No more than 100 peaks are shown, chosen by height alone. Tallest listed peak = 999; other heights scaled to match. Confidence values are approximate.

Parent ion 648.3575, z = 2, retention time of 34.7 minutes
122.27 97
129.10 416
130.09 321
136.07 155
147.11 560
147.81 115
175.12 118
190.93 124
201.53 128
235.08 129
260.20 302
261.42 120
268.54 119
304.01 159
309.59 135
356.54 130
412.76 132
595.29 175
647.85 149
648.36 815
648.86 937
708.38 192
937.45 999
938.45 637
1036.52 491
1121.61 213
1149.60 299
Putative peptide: RYQFINDVLK
Assignment confidence: firm
Formula: C60H94N16O16; Calculated monoisotopic mass: 1294.7034 Da; Mass error: -2.3 ppm; Matched intensity: 77%; Bond coverage: 5 of 9; Source protein: Ferrous iron transport protein B (Fjoh_0962, A5FLB8); Order not shown by the fragments: R1-F4, N6-D7
Peaks accounted for: y1-H2O 129.10 | y1-NH3 130.09 | immonium Y 136.07 | y1 147.11 | y2 260.20 | b4 595.29 | p^2 648.36 | p^2 isotope 648.86 | b5 708.38 | b7 937.45 | b7 isotope 938.45 | b8 1036.52 | b9 1149.60

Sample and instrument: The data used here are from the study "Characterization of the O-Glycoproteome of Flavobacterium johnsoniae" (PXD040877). The sample derives from Flavobacterium johnsoniae UW101. Protease for the digest: trypsin. The experiment used Orbitrap Fusion Lumos as its mass spectrometer.